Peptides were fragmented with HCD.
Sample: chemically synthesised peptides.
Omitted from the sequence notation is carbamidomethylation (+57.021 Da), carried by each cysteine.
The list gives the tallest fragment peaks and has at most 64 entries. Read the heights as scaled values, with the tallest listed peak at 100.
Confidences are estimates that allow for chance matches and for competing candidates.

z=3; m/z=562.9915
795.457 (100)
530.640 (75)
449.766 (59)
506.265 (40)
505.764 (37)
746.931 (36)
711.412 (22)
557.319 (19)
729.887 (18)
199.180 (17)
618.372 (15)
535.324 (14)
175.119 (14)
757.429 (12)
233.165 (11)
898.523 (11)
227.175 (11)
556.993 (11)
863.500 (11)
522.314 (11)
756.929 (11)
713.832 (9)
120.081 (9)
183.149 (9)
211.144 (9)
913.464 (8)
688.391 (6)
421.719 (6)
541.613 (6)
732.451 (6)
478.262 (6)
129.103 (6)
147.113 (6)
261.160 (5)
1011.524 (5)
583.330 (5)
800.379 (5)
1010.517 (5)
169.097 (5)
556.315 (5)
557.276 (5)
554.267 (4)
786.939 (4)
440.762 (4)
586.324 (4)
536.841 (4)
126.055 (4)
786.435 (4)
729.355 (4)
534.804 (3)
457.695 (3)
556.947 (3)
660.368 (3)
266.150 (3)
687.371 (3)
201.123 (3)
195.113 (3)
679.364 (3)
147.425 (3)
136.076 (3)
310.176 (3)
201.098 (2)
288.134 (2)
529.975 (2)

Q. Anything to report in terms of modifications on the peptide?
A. Nope.

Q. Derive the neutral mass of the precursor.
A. That works out to 1685.953 Da: (m/z − 1.00728) × 3.

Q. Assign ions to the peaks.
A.
m/z 175.119: y1
m/z 522.314: y4
m/z 732.451: y6
m/z 536.841: y9²⁺
m/z 618.372: y10²⁺
m/z 711.412: y11²⁺
m/z 746.931: y12²⁺
m/z 795.457: y13²⁺
m/z 530.640: y13³⁺
m/z 195.113: b2
m/z 266.150: b3
m/z 421.719: b7²⁺
m/z 478.262: b8²⁺
m/z 583.330: b10²⁺
m/z 688.391: b12²⁺
m/z 756.929: b13²⁺
m/z 786.939: y13-NH3²⁺
m/z 556.993: prec-H2O³⁺
m/z 557.319: prec-NH3³⁺
m/z 136.076: immonium Y
m/z 757.429: b13²⁺ isotope

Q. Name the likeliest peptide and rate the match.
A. PPAWYARLPLPLHR 0.99